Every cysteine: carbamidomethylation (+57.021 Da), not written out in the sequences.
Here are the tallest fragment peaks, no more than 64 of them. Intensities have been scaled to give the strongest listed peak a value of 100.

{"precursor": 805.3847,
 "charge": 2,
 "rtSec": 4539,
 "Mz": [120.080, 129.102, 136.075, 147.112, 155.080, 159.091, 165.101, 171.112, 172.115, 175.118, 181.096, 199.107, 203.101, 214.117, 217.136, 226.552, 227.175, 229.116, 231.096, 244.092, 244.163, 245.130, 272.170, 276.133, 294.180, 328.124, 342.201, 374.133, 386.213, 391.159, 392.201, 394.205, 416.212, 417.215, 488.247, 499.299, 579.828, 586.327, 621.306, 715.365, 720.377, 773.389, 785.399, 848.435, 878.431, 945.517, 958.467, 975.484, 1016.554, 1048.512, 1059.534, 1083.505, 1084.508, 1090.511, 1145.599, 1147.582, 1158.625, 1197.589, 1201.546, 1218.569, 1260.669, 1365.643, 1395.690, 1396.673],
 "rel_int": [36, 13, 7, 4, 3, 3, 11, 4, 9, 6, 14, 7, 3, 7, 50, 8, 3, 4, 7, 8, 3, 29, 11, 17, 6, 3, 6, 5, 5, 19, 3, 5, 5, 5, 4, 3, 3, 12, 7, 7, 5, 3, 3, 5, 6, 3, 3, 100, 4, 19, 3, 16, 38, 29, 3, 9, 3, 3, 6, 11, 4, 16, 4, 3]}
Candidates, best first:
#1 MIFQDPYESLNPR [99%]
Modifications: none; Error: -3.6 ppm; Backbone bonds with an ion: 11 of 12; Observed mass: 1608.755 Da; Termini: one end was not made by the enzyme; Order taken from the database: M1-I2
Peak labels:
  120.080 F immonium
  136.075 Y immonium
  175.118 y1
  217.136 a2
  244.092 internal QD
  245.130 b2
  272.170 y2
  276.133 internal FQ
  386.213 y3
  391.159 internal FQD
  392.201 b3
  488.247 y8 2+
  499.299 y4
  586.327 y5
  715.365 y6
  878.431 y7
  975.484 y8
  1090.511 y9
  1201.546 y10-NH3
  1218.569 y10
  1365.643 y11

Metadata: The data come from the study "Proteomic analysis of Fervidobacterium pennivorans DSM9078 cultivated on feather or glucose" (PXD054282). organism=Fervidobacterium pennivorans DSM 9078. Sample details: strain: DSM 9078; genome: CP003260. The digestion used trypsin. The spectra were recorded on Orbitrap Exploris 480.